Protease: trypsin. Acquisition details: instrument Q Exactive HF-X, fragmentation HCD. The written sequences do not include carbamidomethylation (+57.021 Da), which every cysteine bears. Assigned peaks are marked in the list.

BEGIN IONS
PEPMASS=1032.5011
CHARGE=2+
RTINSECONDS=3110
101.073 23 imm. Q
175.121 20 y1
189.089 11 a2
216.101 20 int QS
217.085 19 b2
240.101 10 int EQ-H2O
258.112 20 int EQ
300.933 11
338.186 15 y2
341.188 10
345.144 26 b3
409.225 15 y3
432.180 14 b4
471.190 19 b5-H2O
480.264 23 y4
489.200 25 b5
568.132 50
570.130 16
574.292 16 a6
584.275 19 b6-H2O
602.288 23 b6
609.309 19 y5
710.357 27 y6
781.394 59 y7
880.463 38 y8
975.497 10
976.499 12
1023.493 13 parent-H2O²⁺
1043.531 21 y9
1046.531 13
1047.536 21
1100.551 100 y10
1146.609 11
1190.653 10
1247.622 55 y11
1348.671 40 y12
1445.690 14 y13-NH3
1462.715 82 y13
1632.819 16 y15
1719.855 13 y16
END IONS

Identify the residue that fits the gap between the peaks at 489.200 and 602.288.
They sit 113.088 apart, and that matches leucine or isoleucine (L/I) (residue mass 113.084).

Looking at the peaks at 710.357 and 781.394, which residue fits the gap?
Observed 71.037, residue mass 71.037, matched to alanine (A).

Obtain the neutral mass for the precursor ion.
2062.988 Da. Working: subtract the proton mass 1.00728 from the m/z, then multiply by 2.

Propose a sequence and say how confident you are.
SEQSGINTFGYVATEAAYR
Match probability: 99%

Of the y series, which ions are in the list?
y1, y2, y3, y4, y5, y6, y7, y8, y9, y10, y11, y12, y13, y15 and y16.

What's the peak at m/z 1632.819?
The annotation at m/z 1632.819 is y15, which stands for the last 15 residues (GINTFGYVATEAAYR), charge 1+.

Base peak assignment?
m/z 1100.551 represents y10, namely the last 10 residues (GYVATEAAYR), charge 1+.